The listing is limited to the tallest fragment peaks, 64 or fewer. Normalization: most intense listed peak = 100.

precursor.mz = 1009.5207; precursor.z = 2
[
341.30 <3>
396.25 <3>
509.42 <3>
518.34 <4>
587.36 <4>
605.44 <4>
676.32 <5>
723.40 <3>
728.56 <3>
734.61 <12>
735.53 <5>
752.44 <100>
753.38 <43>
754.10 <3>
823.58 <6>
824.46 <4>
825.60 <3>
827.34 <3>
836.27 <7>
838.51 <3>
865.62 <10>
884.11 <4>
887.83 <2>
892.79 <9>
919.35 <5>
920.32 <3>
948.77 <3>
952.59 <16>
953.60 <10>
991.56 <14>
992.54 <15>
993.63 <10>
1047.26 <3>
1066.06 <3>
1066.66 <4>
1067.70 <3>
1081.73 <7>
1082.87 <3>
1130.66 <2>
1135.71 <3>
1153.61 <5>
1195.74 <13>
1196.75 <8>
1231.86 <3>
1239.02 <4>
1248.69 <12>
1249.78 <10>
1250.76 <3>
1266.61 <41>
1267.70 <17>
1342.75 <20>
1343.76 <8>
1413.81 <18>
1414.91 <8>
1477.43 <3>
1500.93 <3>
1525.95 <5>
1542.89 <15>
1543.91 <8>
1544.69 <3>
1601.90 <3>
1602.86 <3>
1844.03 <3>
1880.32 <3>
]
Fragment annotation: y4 at 518.34; b5-H2O at 587.36; b5 at 605.44; b6 at 676.32; y6-H2O at 734.61; y6 at 752.44; y6 M+1 at 753.38; b7 at 823.58; y14²⁺ at 836.27; y7 at 865.62; y15²⁺ at 892.79; y8 at 952.59; y8 M+1 at 953.60; b9 at 1066.66; y9 at 1081.73; y9 M+1 at 1082.87; b10-H2O at 1135.71; b10 at 1153.61; y10 at 1195.74; y10 M+1 at 1196.75; b11-H2O at 1248.69; b11-H2O M+1 at 1249.78; b11 at 1266.61; b11 M+1 at 1267.70; y11 at 1342.75; y11 M+1 at 1343.76; y12 at 1413.81; y12 M+1 at 1414.91; b13 at 1500.93; y13 at 1542.89; y13 M+1 at 1543.91; b14 at 1601.90; b14 M+1 at 1602.86; b16 at 1844.03
Candidate: YALKEAFNESIPHTIER - 0.50 / YALKEAFNESIPHTLER - 0.50
Mass alone cannot separate the I and L versions.

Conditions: Source organism: Staphylococcus aureus subsp. aureus str. Newman. Sample conditions: strain: Newman; material: cells; medium: chemically defined medium without methionine; treatment: methionine addition after methionine deprivation; dose: 10 mM methionine. The proteins underwent trypsin digestion. MS2 resolution: low (0.5 m/z tolerance).